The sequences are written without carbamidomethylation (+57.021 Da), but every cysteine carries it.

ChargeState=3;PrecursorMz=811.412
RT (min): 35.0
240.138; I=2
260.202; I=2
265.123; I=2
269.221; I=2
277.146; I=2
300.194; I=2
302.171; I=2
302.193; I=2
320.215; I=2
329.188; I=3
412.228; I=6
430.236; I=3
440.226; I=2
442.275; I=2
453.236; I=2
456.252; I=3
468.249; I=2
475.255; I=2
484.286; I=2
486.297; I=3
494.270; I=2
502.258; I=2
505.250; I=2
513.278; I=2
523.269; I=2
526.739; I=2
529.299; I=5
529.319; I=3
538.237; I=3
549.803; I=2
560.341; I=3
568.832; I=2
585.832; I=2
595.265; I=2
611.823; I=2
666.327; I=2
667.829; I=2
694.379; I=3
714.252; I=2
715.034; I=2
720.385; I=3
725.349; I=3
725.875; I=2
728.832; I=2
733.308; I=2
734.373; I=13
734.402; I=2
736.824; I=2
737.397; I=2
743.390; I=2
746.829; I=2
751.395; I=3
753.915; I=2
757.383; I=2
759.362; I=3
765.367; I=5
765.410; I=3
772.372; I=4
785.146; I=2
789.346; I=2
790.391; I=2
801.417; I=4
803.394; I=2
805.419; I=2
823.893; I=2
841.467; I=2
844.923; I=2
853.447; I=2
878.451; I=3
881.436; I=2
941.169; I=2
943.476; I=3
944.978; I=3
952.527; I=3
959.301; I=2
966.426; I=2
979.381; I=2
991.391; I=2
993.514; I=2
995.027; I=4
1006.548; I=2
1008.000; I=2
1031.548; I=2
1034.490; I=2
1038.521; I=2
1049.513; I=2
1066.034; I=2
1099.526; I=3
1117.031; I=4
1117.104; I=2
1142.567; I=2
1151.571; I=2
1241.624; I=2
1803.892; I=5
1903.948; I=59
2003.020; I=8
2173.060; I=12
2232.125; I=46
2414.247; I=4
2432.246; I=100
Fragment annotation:
precursor 2432.246
y17 1903.948
y20 2232.125
b14-H2O++ 734.373
b20 2173.060
y18 2003.020
b4-H2O 412.228
b5 529.299
b4 430.236
int. TQV 329.188
int. PTEK 456.252
y17-H2O++ 943.476
y19++ 1066.034
y15-NH3++ 844.923
b3 302.171
precursor-H2O+++ 805.419
y18-NH3++ 993.514
int. ITQV 442.275
y2 260.202
b14++ 743.390
Best hit: SITQVPTEKDSEGLSEAERDLK 0.90
Mods: none | Theoretical neutral mass: 2431.2078 Da | Share of listed intensity explained: 60% | Bonds covered: 6 of 21 | Measured neutral mass: 2431.214 Da | Order taken from the database: S1-I2, P6-L14, S15-D20, L21-K22

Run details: Organism: Arabidopsis thaliana. Recorded for this sample: material: seedlings; time: 10 days; extract: anti-GFP immunoprecipitation. The proteins underwent trypsin digestion. For these measurements the instrument was timsTOF Pro and fragmentation was done by CID.